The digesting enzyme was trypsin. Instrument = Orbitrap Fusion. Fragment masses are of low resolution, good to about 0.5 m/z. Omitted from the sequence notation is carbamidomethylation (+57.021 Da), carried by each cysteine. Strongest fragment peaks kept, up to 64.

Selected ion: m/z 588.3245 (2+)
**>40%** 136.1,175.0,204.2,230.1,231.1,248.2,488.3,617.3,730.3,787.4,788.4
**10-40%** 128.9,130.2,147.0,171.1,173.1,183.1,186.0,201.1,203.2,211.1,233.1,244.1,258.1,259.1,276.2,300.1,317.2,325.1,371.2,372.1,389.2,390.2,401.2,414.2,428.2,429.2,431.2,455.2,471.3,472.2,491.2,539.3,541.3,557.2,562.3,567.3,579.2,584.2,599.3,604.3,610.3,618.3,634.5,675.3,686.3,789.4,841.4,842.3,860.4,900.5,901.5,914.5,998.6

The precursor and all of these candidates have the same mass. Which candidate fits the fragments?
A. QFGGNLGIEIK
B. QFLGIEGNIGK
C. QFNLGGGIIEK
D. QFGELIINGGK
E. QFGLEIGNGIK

Chosen: B (QFLGIEGNIGK).

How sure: firm
Annotated peaks: y1+ at 147.0, y2+ at 204.2, a2+ at 248.2, b2-H2O+ at 258.1, b2+ at 276.2, y3+ at 317.2, b3-H2O+ at 371.2, b3-NH3+ at 372.1, b3+ at 389.2, y4-NH3+ at 414.2, b4-H2O+ at 428.2, b4-NH3+ at 429.2, y4+ at 431.2, y5-NH3+ at 471.3, y5+ at 488.3, b5-H2O+ at 541.3, p-H2O++ at 579.2, y6-H2O+ at 599.3, y6+ at 617.3, y6+ 13C at 618.3, y7+ at 730.3, y8+ at 787.4, b8-H2O+ at 841.4, b8-H2O+ 13C at 842.3, y9+ at 900.5